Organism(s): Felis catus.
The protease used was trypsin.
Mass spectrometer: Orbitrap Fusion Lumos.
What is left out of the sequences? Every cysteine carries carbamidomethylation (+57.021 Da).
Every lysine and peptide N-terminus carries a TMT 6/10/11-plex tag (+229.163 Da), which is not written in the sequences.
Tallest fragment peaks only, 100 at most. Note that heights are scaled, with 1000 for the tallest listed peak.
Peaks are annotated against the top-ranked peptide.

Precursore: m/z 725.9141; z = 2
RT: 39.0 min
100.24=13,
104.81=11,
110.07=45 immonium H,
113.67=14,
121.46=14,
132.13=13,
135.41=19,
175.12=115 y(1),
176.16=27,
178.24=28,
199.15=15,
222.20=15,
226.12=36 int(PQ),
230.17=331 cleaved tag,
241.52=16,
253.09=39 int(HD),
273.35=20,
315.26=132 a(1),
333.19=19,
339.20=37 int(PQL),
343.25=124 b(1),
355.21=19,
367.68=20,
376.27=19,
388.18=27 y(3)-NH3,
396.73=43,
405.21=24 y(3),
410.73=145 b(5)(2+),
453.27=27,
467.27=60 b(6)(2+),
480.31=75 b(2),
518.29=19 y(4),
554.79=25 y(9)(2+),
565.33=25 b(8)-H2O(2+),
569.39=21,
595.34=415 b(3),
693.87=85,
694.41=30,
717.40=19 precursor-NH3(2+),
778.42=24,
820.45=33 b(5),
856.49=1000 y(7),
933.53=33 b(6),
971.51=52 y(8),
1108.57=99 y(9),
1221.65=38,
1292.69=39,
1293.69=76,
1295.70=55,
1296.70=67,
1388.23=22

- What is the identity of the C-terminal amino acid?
  That is arginine (R).

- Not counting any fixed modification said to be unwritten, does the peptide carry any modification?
  None.

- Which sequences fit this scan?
  IHDPQLLTER (99%)